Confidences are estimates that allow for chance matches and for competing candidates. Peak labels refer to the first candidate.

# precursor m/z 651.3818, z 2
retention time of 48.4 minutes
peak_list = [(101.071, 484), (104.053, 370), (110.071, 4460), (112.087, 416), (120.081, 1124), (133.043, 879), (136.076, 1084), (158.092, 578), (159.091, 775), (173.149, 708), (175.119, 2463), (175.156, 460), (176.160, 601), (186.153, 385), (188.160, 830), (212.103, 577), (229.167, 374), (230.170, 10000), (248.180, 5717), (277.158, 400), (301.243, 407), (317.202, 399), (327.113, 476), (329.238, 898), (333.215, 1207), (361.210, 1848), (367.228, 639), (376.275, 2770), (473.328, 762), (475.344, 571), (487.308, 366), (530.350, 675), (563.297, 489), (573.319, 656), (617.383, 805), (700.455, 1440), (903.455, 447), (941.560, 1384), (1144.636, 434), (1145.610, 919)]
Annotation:
ion	m/z
y1	376.275
y2	473.328
y3	530.350
y4	617.383
y7	941.560
b1	361.210
a1	333.215
imm(M)	104.053
tag ion	230.170
Possible peptides:
1. [TMT6plex]-MPNLSGPK[TMT6plex] - toss-up, 50%
2. [TMT6plex]-MPNISGPK[TMT6plex] - toss-up, 50%
Neutral mass: 1300.749 Da

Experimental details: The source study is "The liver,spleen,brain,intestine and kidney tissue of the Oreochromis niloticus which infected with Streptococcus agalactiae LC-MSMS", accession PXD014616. The sample was prepared from Oreochromis niloticus niloticus. Experimental condition: fraction: 10. Digestion enzyme: trypsin. Run on Q Exactive, fragmented with HCD.